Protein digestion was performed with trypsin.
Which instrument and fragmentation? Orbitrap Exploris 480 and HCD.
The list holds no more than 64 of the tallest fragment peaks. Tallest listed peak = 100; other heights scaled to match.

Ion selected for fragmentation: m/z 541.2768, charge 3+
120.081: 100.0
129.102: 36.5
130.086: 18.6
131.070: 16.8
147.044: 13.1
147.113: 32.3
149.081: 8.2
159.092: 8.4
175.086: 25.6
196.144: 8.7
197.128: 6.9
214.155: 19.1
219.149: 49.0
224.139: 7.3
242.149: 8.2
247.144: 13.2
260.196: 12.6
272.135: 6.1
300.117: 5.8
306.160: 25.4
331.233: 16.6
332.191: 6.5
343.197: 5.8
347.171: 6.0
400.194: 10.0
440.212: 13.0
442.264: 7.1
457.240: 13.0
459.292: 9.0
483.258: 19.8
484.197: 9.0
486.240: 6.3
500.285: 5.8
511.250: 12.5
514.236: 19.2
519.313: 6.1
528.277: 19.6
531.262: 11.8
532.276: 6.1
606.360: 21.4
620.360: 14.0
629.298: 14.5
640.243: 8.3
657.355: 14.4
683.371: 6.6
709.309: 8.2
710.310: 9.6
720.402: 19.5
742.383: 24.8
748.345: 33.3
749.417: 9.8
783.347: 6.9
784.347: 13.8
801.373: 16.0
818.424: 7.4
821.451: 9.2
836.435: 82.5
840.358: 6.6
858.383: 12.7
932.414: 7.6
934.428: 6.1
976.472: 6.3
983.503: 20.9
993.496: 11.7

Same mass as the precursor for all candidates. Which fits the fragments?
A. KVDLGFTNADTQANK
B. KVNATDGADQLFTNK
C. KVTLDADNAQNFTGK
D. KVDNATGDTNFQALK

The answer is KVDNATGDTNFQALK, option D. Matched b and y ions by option: 4 for A, 2 for B, 2 for C and 12 for D.

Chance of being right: 0.99
Annotation: [(120.081, "immonium F"), (129.102, "y1-H2O"), (147.113, "y1"), (306.160, "b6-H2O^2+"), (606.360, "y5"), (528.277, "b5"), (720.402, "y6"), (130.086, "y1-NH3"), (331.233, "y3"), (801.373, "b8"), (784.347, "b8-NH3"), (440.212, "b4-NH3"), (457.240, "b4"), (260.196, "y2"), (511.250, "b5-NH3"), (993.496, "y9"), (821.451, "y7"), (459.292, "y4"), (442.264, "y4-NH3"), (976.472, "y9-NH3"), (347.171, "FQA internal"), (500.285, "a5"), (343.197, "b3")]
Probably co-isolated: VFSETGTTLK, 2+, precursor 541.79. Ions: b2 247.144, y5 519.313, y6 620.360, y8 836.435, y9 983.503